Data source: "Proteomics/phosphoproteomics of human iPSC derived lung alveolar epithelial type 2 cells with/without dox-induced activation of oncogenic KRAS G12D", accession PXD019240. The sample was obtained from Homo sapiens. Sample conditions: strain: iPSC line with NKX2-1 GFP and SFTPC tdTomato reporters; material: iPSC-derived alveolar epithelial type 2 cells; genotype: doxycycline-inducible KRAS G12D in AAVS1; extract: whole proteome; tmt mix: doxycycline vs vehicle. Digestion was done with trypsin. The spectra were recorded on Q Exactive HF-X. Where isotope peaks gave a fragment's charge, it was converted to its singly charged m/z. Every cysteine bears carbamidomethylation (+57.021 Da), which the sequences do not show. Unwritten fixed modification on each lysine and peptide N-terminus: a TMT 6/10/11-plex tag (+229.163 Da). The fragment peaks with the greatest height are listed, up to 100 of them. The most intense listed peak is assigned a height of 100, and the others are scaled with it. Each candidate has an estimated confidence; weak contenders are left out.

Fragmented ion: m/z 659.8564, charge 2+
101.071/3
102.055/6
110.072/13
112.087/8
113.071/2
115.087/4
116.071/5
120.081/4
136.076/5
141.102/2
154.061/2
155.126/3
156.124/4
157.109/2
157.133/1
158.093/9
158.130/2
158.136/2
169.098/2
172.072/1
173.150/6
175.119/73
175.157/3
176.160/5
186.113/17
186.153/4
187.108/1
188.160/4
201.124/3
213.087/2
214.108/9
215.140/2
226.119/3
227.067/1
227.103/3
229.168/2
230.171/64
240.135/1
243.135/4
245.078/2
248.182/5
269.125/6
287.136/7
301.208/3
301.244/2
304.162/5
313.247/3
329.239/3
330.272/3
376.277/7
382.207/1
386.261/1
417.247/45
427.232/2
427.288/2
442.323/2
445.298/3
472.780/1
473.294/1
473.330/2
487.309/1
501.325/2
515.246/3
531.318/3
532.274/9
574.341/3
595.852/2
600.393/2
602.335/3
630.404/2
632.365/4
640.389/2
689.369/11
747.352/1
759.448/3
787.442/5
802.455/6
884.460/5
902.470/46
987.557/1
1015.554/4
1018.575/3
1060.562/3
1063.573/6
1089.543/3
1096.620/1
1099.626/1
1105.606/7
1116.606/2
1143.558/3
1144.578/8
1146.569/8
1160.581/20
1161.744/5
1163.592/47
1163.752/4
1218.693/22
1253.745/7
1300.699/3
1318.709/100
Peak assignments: 175.119 = y1 +R, 304.162 = y2 +E, 417.247 = y3 +L, 532.274 = y4 +D, 329.239 = b1 +V, 787.442 = b5, 902.470 = b6 +D, 1015.554 = b7 +L, 157.109 = y1-H2O, 158.093 = y1-NH3, 287.136 = y2-NH3, 515.246 = y4-NH3, 640.389 = b4-H2O, 884.460 = b6-H2O, 301.244 = a1, 759.448 = a5, 987.557 = a7, 1318.709 = precursor, 102.055 = immonium E, 112.087 = immonium R-NH3, 230.171 = whole tag
Peptide: VTLDEDLER [probable]
Modifications: only the fixed ones; Elemental formula: C53[13C]4H96N13[15N]O21; Mass error: +0.3 ppm; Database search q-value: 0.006; Protein match: von Willebrand factor A domain-containing protein 5B1 (VWA5B1, Q5TIE3); Protein's organism: Homo sapiens; Neutral mass: 1317.698 Da